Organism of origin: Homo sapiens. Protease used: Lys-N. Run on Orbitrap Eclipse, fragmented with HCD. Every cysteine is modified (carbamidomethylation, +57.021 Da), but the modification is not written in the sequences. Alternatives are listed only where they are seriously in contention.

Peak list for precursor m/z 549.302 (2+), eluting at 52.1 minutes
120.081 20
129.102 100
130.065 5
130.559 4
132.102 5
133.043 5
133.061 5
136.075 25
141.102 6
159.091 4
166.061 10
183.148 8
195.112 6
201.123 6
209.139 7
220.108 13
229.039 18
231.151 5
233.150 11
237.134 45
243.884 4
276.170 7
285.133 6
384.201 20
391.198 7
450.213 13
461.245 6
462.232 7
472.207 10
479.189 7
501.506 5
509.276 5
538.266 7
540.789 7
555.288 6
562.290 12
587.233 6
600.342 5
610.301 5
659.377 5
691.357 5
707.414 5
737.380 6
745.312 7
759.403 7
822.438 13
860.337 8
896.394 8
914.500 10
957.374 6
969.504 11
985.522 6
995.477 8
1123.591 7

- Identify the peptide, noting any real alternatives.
  KFDFKAQTL
ID confidence: 99%

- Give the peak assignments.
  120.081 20 imm(F)
129.102 100 ?
130.065 5 ?
130.559 4 ?
132.102 5 y1+
133.043 5 ?
133.061 5 ?
136.075 25 ?
141.102 6 ?
159.091 4 ?
166.061 10 ?
183.148 8 ?
195.112 6 ?
201.123 6 ?
209.139 7 ?
220.108 13 ?
229.039 18 ?
231.151 5 ?
233.150 11 y2+
237.134 45 ?
243.884 4 ?
276.170 7 b2+
285.133 6 ?
384.201 20 ?
391.198 7 b3+
450.213 13 ?
461.245 6 ?
462.232 7 ?
472.207 10 ?
479.189 7 ?
501.506 5 ?
509.276 5 ?
538.266 7 b4+
540.789 7 precursor-NH3++
555.288 6 ?
562.290 12 ?
587.233 6 ?
600.342 5 ?
610.301 5 ?
659.377 5 ?
691.357 5 ?
707.414 5 y6+
737.380 6 ?
745.312 7 ?
759.403 7 ?
822.438 13 y7+
860.337 8 ?
896.394 8 ?
914.500 10 ?
957.374 6 ?
969.504 11 y8+
985.522 6 ?
995.477 8 ?
1123.591 7 ?

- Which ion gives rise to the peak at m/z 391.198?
  Peak m/z 391.198 -> b3+: the first 3 residues (KFD), charge 1+.

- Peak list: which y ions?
  y1, y2, y6, y7 and y8.

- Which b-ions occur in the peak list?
  b2, b3 and b4.

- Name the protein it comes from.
  Sorbin and SH3 domain-containing protein 1 (SORBS1, Q9BX66), residues 801 to 809.